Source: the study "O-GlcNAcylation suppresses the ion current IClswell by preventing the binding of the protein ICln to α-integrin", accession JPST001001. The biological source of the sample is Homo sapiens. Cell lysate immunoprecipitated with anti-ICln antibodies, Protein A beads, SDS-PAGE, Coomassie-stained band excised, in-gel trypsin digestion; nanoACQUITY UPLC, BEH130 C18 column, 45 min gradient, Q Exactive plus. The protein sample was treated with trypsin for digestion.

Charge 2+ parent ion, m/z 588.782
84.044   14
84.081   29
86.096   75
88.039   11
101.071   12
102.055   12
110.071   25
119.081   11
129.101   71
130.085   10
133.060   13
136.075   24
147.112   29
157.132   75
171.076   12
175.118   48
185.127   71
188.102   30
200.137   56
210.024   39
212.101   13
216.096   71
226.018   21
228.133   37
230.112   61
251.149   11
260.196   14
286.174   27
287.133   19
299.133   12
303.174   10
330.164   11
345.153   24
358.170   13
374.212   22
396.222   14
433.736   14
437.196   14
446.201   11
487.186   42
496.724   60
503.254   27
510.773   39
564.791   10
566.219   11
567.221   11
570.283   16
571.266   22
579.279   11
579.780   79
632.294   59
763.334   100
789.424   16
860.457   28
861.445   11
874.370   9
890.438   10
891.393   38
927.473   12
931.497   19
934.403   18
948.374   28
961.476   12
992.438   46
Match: ALTQMEEAQR (prob. 99%)
Molecular formula: C47H81N15O18S | Intensity explained: 49% | Neutral mass: 1175.549 Da | Residues the ladder does not order: A1-L2
Matched peaks: 175.118 (y(1)), 303.174 (y(2)), 374.212 (y(3)), 503.254 (y(4)), 632.294 (y(5)), 763.334 (y(6)), 891.393 (y(7)), 446.201 (y(7) 2+), 992.438 (y(8)), 496.724 (y(8) 2+), 185.127 (b(2)), 286.174 (b(3)), 874.370 (y(7)-NH3), 437.196 (y(7)-H2O 2+), 396.222 (b(4)-H2O), 157.132 (a(2)), 579.780 (parent-H2O 2+), 212.101 (internal TQ-H2O), 230.112 (internal TQ), 84.044 (Imm-E-H2O), 86.096 (Imm-L/I), 101.071 (Imm-Q), 102.055 (Imm-E)